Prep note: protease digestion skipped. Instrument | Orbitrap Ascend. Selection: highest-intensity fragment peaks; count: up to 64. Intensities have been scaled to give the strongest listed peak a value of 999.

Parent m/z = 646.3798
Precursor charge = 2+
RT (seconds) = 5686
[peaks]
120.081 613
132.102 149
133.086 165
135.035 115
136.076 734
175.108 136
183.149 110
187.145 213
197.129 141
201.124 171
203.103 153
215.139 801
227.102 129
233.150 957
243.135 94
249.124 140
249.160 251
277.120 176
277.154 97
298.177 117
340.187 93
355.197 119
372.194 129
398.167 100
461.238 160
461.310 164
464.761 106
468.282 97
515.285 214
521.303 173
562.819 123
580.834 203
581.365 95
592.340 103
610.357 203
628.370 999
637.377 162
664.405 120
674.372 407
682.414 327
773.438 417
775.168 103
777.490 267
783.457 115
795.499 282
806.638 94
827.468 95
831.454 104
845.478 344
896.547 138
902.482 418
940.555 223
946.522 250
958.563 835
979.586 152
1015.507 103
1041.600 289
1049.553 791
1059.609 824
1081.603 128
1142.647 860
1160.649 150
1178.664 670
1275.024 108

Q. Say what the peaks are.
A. [(132.102, "y1"), (136.076, "imm. Y"), (175.108, "internal-TT-CO"), (183.149, "a2"), (203.103, "internal-TT"), (215.139, "y2-H2O"), (227.102, "internal-PE"), (233.150, "y2"), (249.160, "internal-IY-CO"), (277.154, "internal-IY"), (340.187, "b3"), (355.197, "internal-PEK"), (468.282, "b4"), (521.303, "b9-H2O++"), (580.834, "b10++"), (581.365, "b5"), (592.340, "y5-H2O"), (637.377, "precursor-H2O++"), (664.405, "b6-H2O"), (682.414, "b6"), (777.490, "b7-H2O"), (795.499, "b7"), (940.555, "b8-H2O"), (958.563, "b8"), (1041.600, "b9-H2O"), (1059.609, "b9"), (1142.647, "b10-H2O"), (1160.649, "b10"), (1178.664, "y10")]

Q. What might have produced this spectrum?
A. LPEKLTIYTTL
P(correct): 99%
Further peaks fit a co-eluting peptide: EIFEVDVEIAK (2+), giving b2 243.135, y6 674.372, y7 773.438, y8 902.482, y9 1049.553